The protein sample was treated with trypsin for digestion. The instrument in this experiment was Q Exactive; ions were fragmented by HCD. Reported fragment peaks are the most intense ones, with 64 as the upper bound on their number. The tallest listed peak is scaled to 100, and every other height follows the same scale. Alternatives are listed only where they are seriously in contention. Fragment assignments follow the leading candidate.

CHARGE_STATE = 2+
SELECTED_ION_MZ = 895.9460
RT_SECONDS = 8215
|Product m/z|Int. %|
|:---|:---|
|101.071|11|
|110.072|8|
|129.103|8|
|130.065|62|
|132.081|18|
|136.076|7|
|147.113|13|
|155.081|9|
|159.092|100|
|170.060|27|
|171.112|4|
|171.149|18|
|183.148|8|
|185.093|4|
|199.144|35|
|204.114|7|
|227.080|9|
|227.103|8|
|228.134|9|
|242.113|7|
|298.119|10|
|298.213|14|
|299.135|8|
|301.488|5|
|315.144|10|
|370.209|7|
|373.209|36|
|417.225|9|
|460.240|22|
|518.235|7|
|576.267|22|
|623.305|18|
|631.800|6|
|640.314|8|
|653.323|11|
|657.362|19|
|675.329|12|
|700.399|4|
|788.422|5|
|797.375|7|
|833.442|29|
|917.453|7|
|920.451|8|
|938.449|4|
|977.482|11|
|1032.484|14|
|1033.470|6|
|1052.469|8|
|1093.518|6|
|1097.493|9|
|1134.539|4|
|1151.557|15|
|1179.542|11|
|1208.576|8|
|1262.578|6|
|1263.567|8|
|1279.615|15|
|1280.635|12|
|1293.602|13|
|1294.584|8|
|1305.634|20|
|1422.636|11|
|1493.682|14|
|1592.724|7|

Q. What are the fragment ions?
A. 147.113 (y1 +K) | 576.267 (y5) | 675.329 (y6 +V) | 788.422 (y7 +I) | 917.453 (y8 +E) | 1032.484 (y9 +D) | 1179.542 (y10 +F) | 1293.602 (y11 +N) | 1422.636 (y12 +E) | 1493.682 (y13 +A) | 1592.724 (y14 +V) | 199.144 (b2 +VV) | 298.213 (b3 +V) | 129.103 (y1-H2O) | 171.149 (a2)

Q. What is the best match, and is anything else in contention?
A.
1. VVVAENFDEIVNAEDK | almost certain

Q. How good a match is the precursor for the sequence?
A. m/z (calc) = 895.9440; error = +2.3 ppm.

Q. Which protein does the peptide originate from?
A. Protein disulfide-isomerase A3 (PDIA3, Q8JG64, Gallus gallus), residues 378 to 393.

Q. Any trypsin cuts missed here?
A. The peptide contains none.

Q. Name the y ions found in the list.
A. y1, y5, y6, y7, y8, y9, y10, y11, y12, y13 and y14.